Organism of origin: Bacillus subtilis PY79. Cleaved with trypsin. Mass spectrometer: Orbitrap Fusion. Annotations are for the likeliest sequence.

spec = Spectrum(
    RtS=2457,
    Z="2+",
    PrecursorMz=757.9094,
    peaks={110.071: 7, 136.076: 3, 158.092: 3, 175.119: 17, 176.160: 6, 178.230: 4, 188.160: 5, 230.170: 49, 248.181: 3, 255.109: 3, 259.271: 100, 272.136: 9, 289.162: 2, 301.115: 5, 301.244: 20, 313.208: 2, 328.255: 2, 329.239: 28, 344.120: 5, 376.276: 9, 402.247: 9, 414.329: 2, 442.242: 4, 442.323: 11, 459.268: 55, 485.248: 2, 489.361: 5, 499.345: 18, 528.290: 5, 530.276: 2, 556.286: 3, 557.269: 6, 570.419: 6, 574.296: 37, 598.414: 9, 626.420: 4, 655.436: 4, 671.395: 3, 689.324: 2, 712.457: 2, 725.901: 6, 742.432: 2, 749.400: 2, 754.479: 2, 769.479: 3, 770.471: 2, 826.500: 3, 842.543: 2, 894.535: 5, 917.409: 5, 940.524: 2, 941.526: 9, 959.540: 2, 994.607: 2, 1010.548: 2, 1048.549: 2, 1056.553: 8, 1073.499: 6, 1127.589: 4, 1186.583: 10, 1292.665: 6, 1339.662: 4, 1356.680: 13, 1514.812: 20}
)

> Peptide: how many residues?
Residues: 14.

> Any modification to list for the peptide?
Reportable modification: yes; a TMT 6/10/11-plex tag on the N-terminus, deamidation on N9 and deamidation on N10.

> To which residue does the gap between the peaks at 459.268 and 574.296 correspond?
gap=115.028; residue=asparagine (N) with deamidation; residue mass=115.027

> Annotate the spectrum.
459.27 (y4) | 230.17 (intact tag) | 574.30 (y5) | 329.24 (b1) | 301.24 (a1) | 1514.81 (parent) | 499.35 (b3) | 175.12 (y1) | 442.32 (b2) | 1186.58 (y13) | 598.41 (b4) | 941.53 (b9) | 272.14 (y2-NH3) | 1056.55 (b10) | 1073.50 (y12) | 570.42 (a4) | 557.27 (y5-NH3) | 917.41 (y10) | 655.44 (b5) | 442.24 (y4-NH3) | 1127.59 (b11) | 769.48 (b7) | 158.09 (y1-NH3) | 826.50 (b8) | 289.16 (y2) | 712.46 (b6) | 414.33 (a2) | 689.32 (y6) | 749.40 (parent-NH3 2+)

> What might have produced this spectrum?
[+229.1629]-VIGVGGGGN[+0.9840]N[+0.9840]AVNR [0.99]

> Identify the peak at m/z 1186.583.
What appears at m/z 1186.583 is y13, namely the last 13 residues (IGVGGGGNNAVNR), charge 1+.

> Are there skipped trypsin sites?
Missed sites: 0.

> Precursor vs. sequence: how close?
Calculated m/z: 757.9099; error: -0.6 ppm.